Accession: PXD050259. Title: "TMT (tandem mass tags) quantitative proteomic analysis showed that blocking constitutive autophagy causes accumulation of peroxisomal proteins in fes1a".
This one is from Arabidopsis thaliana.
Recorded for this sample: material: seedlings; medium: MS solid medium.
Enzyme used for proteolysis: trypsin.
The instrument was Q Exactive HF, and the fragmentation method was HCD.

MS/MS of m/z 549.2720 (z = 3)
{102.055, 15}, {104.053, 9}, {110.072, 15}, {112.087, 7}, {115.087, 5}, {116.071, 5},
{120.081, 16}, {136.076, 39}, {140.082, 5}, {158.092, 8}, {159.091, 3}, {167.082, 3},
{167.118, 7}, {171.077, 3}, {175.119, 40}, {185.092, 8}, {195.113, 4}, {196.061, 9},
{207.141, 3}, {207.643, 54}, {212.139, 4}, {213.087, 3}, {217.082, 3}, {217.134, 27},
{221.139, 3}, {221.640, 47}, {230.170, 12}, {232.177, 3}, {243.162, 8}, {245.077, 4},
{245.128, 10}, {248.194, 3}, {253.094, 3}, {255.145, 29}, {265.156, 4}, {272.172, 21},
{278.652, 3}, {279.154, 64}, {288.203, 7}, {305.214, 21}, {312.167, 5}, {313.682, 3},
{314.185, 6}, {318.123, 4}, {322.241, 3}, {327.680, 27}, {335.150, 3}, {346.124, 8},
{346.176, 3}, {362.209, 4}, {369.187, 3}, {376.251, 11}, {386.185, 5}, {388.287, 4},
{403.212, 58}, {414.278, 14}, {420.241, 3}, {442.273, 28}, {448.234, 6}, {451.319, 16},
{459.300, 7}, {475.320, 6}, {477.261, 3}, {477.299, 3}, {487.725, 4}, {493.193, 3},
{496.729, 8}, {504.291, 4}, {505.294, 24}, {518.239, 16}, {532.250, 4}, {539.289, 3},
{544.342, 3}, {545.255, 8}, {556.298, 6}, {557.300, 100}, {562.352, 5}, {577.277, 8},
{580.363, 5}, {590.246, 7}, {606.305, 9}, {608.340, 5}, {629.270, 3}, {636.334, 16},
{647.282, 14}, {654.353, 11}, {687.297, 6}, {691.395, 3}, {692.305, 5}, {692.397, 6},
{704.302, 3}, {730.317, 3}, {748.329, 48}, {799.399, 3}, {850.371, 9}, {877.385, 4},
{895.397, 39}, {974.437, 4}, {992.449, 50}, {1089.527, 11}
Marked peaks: b2 557.300, b2^2 279.154, y3 403.212, y8 992.449, y6 748.329, b1^2 221.640, y1 175.119, y7 895.397, y2-NH3 255.145, b1 442.273, int PF-CO 217.134, b3^2 327.680, cleaved tag 305.214, y2 272.172, immonium F 120.081, y4 518.239, immonium H 110.072, immonium E 102.055, y5 647.282, a1 414.278, b3 654.353, int PF 245.128, immonium M 104.053, int TED 346.124, y1-NH3 158.092, y8^2 496.729, y9^2 545.255, int DP-CO 185.092, int PFTED 590.246, int PP-CO 167.118, immonium R-NH3 112.087, int PPFTED 687.297, y3-NH3 386.185, int PP 195.113, y7-H2O 877.385, y8-H2O^2 487.725, y8-H2O 974.437, int ED 245.077, int FTED 493.193, int DP 213.087, int PFT 346.176, int ED-CO 217.082, y6-H2O 730.317, y5-H2O 629.270, b2-H2O 539.289
Peptide candidates:
* (+304.21)-HDPPFTEDMPR: very high
Error: +3.1 ppm | Intensity explained: 68% | Bonds covered: 10 of 10 | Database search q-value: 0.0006 | Neutral mass: 1644.794 Da | Order not fixed by the main ion series: none